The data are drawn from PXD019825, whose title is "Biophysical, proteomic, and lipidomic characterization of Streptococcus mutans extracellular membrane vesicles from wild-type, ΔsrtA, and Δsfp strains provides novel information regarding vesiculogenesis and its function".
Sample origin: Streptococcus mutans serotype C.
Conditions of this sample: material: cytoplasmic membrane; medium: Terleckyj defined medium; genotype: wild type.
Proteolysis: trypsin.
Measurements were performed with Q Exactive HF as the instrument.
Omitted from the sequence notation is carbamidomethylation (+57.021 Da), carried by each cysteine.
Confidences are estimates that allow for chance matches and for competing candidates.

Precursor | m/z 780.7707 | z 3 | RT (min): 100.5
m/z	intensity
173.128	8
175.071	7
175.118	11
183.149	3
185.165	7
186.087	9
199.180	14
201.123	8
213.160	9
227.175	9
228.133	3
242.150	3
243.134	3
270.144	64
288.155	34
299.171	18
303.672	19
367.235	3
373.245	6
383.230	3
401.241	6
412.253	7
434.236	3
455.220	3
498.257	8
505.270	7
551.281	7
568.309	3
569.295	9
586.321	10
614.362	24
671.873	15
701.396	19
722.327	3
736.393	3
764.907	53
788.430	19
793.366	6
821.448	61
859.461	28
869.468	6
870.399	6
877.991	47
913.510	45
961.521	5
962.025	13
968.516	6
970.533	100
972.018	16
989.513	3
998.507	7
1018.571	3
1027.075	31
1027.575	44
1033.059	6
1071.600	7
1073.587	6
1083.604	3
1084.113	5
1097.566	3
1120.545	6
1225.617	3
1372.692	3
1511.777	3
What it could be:
1. SSLINAILGEDRVIASPVAGTTR (near certain, 99%)
Modifications: none; Theoretical neutral mass: 2339.2809 Da; Bond coverage: 18 of 22; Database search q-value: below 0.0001; Organism: Streptococcus mutans; Neutral mass: 2339.290 Da
Annotation: y1 at 175.118, y4 at 434.236, y5 at 505.270, y7 at 701.396, y8 at 788.430, y9 at 859.461, y11 at 1071.600, y12++ at 614.362, y13++ at 671.873, y14++ at 736.393, y15++ at 764.907, y16++ at 821.448, y17++ at 877.991, y18++ at 913.510, y19++ at 970.533, y20++ at 1027.075, b2 at 175.071, b3 at 288.155, b4 at 401.241, b6 at 586.321, b21++ at 1033.059, b22++ at 1083.604, y15-NH3 at 1511.777, y17-NH3++ at 869.468, y19-H2O++ at 961.521, y19-NH3++ at 962.025, y20-NH3++ at 1018.571, b3-H2O at 270.144, b4-H2O at 383.230, b5-NH3 at 498.257, b6-H2O at 568.309, b6-NH3 at 569.295, a4 at 373.245, int. SL-CO at 173.128, int. VI-CO at 185.165, int. NA at 186.087, int. LI-CO at 199.180, int. SL at 201.123, int. VI at 213.160, int. LI at 227.175, int. IN at 228.133, int. INA at 299.171, int. LINA at 412.253, y20++ isotope at 1027.575, b22++ isotope at 1084.113